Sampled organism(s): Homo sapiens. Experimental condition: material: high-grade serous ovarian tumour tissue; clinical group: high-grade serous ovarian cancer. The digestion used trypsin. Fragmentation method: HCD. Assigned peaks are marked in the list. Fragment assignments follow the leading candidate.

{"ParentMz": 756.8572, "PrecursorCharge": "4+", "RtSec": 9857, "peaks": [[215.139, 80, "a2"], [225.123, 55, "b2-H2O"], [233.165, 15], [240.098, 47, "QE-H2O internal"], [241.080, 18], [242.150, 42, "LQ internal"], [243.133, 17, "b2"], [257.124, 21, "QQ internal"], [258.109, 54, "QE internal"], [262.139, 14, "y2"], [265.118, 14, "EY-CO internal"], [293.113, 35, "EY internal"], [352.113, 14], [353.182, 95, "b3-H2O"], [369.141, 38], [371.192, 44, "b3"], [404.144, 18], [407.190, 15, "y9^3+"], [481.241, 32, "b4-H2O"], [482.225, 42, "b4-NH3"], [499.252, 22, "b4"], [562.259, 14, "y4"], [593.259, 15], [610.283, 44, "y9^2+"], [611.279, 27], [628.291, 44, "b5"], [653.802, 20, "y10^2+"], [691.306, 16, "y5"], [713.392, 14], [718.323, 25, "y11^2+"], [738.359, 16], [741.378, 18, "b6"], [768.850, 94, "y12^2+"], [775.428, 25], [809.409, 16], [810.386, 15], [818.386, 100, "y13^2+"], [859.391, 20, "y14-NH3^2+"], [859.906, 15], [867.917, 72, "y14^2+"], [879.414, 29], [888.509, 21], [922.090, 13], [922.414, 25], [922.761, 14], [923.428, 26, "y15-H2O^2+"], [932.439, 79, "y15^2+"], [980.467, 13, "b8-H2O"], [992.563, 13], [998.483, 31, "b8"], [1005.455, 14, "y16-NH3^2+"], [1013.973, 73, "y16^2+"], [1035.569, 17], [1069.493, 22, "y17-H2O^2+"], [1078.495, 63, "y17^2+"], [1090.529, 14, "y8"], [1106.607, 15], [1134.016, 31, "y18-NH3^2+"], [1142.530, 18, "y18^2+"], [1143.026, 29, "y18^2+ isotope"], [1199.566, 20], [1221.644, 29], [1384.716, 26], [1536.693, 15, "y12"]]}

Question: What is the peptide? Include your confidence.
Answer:
- ELQQELQEYEVVTESEKRDENWDK, 99%

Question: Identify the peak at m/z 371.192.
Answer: m/z 371.192: b3, the first 3 residues (ELQ), charge 1+.